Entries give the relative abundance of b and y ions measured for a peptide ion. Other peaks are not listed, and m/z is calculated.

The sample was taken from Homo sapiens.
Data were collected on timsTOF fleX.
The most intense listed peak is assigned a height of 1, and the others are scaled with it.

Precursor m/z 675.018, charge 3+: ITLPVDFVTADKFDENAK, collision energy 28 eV
BEGIN PEAKS
215.139(0.034) [b2],
218.150(0.011) [y2],
328.223(0.028) [b3],
332.193(0.027) [y3],
362.169(0.011) [y6^2+],
425.276(0.011) [b4],
426.217(0.017) [y7^2+],
461.235(0.045) [y4],
483.730(0.022) [y8^2+],
519.249(0.016) [y9^2+],
524.344(0.012) [b5],
569.772(0.027) [y10^2+],
576.262(0.033) [y5],
619.307(0.033) [y11^2+],
639.371(0.020) [b6],
692.841(0.038) [y12^2+],
723.331(0.026) [y6],
750.354(0.090) [y13^2+],
781.909(0.032) [b14^2+],
786.440(0.007) [b7],
799.888(0.070) [y14^2+],
846.430(0.014) [b15^2+],
848.415(1.000) [y15^2+],
851.426(0.020) [y7],
885.508(0.020) [b8],
903.451(0.008) [b16^2+],
904.957(0.411) [y16^2+],
938.970(0.011) [b17^2+],
955.481(0.236) [y17^2+],
966.453(0.018) [y8],
1037.490(0.031) [y9],
1138.537(0.056) [y10],
1172.620(0.012) [b11],
1237.606(0.018) [y11],
1384.674(0.002) [y12],
1499.701(0.010) [y13],
1598.770(0.002) [y14],
1695.822(0.002) [y15]
END PEAKS

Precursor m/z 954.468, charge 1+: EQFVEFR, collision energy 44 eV
BEGIN PEAKS
258.108(1.000) [b2],
322.187(0.576) [y2],
405.177(0.404) [b3],
633.288(0.232) [b5],
825.425(0.091) [y6]
END PEAKS

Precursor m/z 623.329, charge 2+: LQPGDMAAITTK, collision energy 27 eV
BEGIN PEAKS
349.208(0.459) [y3],
396.224(0.431) [b4],
462.292(0.274) [y4],
511.251(0.260) [b5],
533.329(0.541) [y5],
735.407(0.274) [y7],
1004.508(1.000) [y10]
END PEAKS

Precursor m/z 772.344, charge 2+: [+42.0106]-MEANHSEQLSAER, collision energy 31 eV
BEGIN PEAKS
625.240(0.670) [b5],
712.272(0.862) [b6],
841.315(0.532) [b7],
919.448(1.000) [y8],
1056.507(0.564) [y9]
END PEAKS

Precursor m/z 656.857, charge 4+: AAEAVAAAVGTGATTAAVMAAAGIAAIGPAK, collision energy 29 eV
BEGIN PEAKS
343.161(0.760) [b4],
485.308(0.347) [y5],
797.488(1.000) [y9],
868.525(0.520) [y10],
939.562(0.680) [y11],
1010.599(0.693) [y12]
END PEAKS

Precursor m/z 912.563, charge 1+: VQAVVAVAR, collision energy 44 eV
BEGIN PEAKS
246.156(0.912) [y2],
416.262(0.842) [y4],
497.308(0.667) [b5],
568.345(1.000) [b6],
667.414(0.158) [b7]
END PEAKS

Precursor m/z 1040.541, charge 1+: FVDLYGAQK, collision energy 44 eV
BEGIN PEAKS
346.208(0.809) [y3],
566.293(0.971) [y5],
679.377(0.368) [y6],
766.377(1.000) [b7],
794.404(0.544) [y7]
END PEAKS

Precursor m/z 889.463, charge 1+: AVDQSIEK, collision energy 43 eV
BEGIN PEAKS
389.239(0.677) [y3],
414.198(0.875) [b4],
476.271(0.510) [y4],
501.230(0.854) [b5],
604.330(0.573) [y5],
614.314(0.354) [b6],
719.357(0.656) [y6],
743.357(1.000) [b7]
END PEAKS

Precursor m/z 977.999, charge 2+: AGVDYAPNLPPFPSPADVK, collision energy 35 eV
BEGIN PEAKS
506.225(0.874) [b5],
577.262(1.000) [b6],
788.357(0.322) [b8],
901.441(0.839) [b9],
1054.557(0.115) [y10],
1378.737(0.391) [y13]
END PEAKS

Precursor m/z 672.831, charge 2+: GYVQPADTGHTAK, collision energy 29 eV
BEGIN PEAKS
221.092(1.000) [b2],
614.326(0.833) [y6],
832.384(0.100) [b8],
897.442(0.611) [y9],
1025.501(0.433) [y10]
END PEAKS